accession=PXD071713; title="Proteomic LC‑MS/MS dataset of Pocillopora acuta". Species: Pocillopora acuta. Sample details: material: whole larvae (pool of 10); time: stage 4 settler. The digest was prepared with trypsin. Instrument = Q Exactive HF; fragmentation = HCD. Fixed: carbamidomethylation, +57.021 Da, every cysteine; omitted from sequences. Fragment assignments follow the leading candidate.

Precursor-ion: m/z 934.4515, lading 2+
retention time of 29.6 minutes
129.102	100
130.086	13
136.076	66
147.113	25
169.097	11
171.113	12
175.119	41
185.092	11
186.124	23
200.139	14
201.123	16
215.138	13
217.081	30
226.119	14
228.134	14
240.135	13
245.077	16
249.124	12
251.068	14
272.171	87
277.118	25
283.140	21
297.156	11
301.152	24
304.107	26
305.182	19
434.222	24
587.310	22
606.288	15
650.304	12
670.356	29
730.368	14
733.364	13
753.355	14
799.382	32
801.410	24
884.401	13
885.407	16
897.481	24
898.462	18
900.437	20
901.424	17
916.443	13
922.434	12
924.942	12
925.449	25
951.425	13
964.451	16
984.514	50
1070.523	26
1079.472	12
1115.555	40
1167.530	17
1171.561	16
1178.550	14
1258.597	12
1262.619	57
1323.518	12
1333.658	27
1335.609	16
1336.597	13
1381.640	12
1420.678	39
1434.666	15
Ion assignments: y1-H2O 129.102 | y1-NH3 130.086 | y1 147.113 | b2-NH3 169.097 | b2 186.124 | internal GGI 228.134 | b3-H2O 283.140 | b3 301.152 | y3 305.182 | y4 434.222 | b6 606.288 | y6 670.356 | b7 753.355 | y9 897.481 | precursor-H2O++ 925.449 | b10-CH4SO 964.451 | y11 1115.555 | y12 1262.619 | y13 1333.658 | b13 1335.609 | y14 1420.678 | b14 1434.666
What it could be:
1. GKDFSAFM[Oxidation]AGGIHVEGTK - almost certain
Modifications: oxidation on M8
Chemical formula: C82H126N22O26S
Calculated mass: 1866.8934 Da
Precursor mass error: -2.7 ppm
Matched intensity: 41%
Measured neutral mass: 1866.888 Da
Order not shown by the fragments: G1-K2, M8-A9, G10-I12, G16-T17